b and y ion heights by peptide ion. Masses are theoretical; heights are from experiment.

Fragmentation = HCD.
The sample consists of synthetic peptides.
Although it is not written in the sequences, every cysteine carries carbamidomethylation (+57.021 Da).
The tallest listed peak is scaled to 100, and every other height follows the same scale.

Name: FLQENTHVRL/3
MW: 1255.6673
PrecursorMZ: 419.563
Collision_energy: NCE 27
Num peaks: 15
132.102 14 y1
261.160 25 b2
262.669 14 y4++
288.203 43 y2
313.193 14 y5++
370.214 18 y6++
387.271 54 y3
434.735 32 y7++
498.765 100 y8++
524.330 64 y4
555.307 82 y9++
625.378 32 y5
739.421 68 y6
868.464 71 y7
996.522 7 y8

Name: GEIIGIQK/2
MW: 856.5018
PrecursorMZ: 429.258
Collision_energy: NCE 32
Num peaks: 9
147.113 65 y1
187.071 87 b2
275.171 40 y2
300.155 98 b3
388.255 12 y3
445.277 100 y4
470.261 29 b5
558.361 85 y5
671.445 40 y6

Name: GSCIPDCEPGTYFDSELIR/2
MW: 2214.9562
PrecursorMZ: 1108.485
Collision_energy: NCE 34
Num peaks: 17
175.119 14 y1
288.203 3 y2
305.091 32 b3
401.287 4 y3
617.362 30 y5
649.325 3 y11++
732.389 3 y6
879.457 14 y7
899.901 4 y15++
1042.520 14 y8
1143.568 4 y9
1200.589 8 y10
1297.642 100 y11
1426.685 4 y12
1586.716 15 y13
1701.742 3 y14
1798.795 43 y15

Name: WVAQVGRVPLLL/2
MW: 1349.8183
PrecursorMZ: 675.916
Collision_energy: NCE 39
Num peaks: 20
132.102 5 y1
245.186 15 y2
286.155 40 b2
357.192 9 b3
399.224 5 b7++
448.759 2 b8++
455.323 14 y4
485.251 4 b4
497.285 1 b9++
554.391 2 y5
710.492 2 y6
767.514 32 y7
797.442 17 b7
866.582 28 y8
896.510 7 b8
994.641 25 y9
1065.678 100 y10
1106.647 11 b10
1164.746 18 y11
1219.731 2 b11

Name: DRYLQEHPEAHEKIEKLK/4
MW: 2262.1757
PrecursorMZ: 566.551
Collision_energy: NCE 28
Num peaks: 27
147.113 33 y1
260.197 13 y2
379.760 13 y6++
441.254 20 y11+++
444.282 13 y7++
459.550 7 b11+++
471.725 60 b7++
486.940 13 y12+++
502.564 13 b12+++
517.334 7 y4
545.262 73 b13+++
548.330 13 y9++
582.957 20 b14+++
584.773 13 b9++
620.291 13 b10++
625.971 7 b15+++
630.419 27 y5
661.377 100 y11++
668.669 27 b16+++
676.341 7 b5
688.821 33 b11++
706.364 60 b17+++
753.342 20 b12++
758.513 13 y6
805.384 27 b6
817.390 7 b13++
942.443 13 b7

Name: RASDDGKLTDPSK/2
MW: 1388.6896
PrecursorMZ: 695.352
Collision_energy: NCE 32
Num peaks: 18
147.113 9 y1
234.145 13 y2
331.198 100 y3
430.204 15 b4
446.225 5 y4
472.743 2 b9++
530.257 8 b10++
545.231 21 b5
547.272 4 y5
602.253 3 b6
622.299 9 b12++
660.356 5 y6
730.348 9 b7
843.432 6 b8
845.473 6 y8
944.480 3 b9
960.500 7 y9
1059.506 94 b10

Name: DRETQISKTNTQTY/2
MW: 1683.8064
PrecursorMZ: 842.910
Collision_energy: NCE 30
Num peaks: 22
182.081 6 y1
272.135 3 b2
283.129 13 y2
401.178 3 b3
411.187 6 y3
502.226 6 b4
587.297 3 b10++
626.278 3 y5
630.284 23 b5
637.820 10 b11++
701.850 23 b12++
743.368 100 b6
752.374 16 b13++
785.397 19 y13++
830.400 35 b7
855.421 10 y7
942.453 13 y8
958.495 32 b8
1059.543 13 b9
1173.586 19 b10
1274.634 10 b11
1402.692 6 b12